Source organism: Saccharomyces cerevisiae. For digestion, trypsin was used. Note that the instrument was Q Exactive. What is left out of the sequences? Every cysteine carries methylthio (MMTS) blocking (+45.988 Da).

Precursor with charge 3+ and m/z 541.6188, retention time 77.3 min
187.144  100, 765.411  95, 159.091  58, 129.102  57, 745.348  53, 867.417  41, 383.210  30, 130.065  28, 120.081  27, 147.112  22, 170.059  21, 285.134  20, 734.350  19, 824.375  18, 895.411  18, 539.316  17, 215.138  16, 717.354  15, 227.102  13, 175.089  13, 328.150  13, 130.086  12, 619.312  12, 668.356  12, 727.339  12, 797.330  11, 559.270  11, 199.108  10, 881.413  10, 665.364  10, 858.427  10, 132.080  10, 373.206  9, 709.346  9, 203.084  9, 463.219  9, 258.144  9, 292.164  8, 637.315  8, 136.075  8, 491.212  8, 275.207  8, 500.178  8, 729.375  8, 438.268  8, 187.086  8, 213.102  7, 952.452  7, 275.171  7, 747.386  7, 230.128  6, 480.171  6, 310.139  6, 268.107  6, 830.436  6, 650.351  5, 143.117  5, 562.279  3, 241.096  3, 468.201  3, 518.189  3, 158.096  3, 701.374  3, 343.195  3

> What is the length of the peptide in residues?
13 residues.

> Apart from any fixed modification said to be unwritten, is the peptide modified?
None.

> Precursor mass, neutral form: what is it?
(m/z − 1.00728) × 3 = 1621.835 Da.

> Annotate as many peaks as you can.
147.112 y1; 275.207 y2; 438.268 y3; 539.316 y4; 668.356 y5; 765.411 y6; 383.210 y6 2+; 343.195 b3; 559.270 b5; 745.348 b6; 858.427 b7; 129.102 y1-H2O; 130.086 y1-NH3; 650.351 y5-H2O; 727.339 b6-H2O; 717.354 a6; 830.436 a7; 310.139 internal-PET-H2O; 328.150 internal-PET; 491.212 internal-PETY; 518.189 internal-DESW; 136.075 immonium Y; 159.091 immonium W

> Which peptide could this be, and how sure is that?
KVDESWLPETYKK
Chance of being right: 0.99
Not ruled out: none in contention